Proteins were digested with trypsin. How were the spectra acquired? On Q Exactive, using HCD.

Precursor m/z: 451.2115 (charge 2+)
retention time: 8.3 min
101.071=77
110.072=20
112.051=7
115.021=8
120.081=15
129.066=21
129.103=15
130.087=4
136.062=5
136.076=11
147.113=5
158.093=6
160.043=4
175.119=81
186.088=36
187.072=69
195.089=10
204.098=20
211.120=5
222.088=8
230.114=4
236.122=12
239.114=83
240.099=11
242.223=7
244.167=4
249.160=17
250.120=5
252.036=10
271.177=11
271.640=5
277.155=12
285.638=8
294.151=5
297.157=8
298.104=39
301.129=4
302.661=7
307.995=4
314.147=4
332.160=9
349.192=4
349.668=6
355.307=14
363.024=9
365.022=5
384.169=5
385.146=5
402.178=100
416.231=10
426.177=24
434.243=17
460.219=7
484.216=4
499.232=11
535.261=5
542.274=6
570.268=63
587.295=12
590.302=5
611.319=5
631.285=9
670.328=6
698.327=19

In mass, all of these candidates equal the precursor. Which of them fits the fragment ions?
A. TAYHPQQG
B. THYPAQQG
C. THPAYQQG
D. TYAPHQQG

Option B. Matched ions (b and y): 6 for A, 10 for B, 7 for C and 6 for D.

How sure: 95%
Marked peaks: 101.071 Q immonium, 110.072 H immonium, 136.076 Y immonium, 186.088 y2-H2O, 187.072 y2-NH3, 204.098 y2, 211.120 a2, 239.114 b2, 250.120 b4²⁺, 285.638 b5²⁺, 297.157 internal PAQ, 301.129 internal HY, 314.147 y3-H2O, 332.160 y3, 349.668 b6²⁺, 384.169 b3-H2O, 402.178 b3, 460.219 internal YPAQ, 499.232 b4, 542.274 a5, 570.268 b5, 670.328 a6, 698.327 b6